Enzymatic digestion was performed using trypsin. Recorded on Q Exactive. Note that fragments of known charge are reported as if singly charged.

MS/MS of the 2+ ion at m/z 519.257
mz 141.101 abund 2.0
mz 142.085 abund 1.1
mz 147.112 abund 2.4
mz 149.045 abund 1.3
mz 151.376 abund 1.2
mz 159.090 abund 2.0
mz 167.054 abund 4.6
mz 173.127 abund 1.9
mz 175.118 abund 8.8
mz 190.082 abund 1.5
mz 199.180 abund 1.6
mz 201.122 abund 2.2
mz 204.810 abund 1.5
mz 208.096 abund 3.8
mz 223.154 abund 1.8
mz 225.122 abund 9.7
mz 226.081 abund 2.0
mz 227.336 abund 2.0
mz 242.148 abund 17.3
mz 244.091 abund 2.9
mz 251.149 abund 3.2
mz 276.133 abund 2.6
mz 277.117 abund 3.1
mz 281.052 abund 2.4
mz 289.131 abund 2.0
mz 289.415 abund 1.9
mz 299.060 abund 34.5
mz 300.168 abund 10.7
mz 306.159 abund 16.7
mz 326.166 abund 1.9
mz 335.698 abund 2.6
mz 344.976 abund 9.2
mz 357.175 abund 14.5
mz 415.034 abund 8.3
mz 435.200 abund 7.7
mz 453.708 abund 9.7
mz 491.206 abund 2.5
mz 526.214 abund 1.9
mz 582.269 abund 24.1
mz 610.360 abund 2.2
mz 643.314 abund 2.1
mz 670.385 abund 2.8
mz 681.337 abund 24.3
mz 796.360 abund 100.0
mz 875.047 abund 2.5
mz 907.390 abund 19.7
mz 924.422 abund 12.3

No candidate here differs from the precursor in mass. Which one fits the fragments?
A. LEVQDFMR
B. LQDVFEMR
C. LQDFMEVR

(B)
A count of matched b and y ions gives 3 for A, 9 for B and 6 for C.

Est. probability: 99%
What each peak is: 796.360 y6, 681.337 y5, 582.269 y4, 907.390 y7-NH3, 242.148 b2, 306.159 y2, 357.175 b3, 924.422 y7, 225.122 b2-NH3, 453.708 y7-H2O++, 175.118 y1, 435.200 y3, 277.117 int FE, 244.091 int QD, 289.131 y2-NH3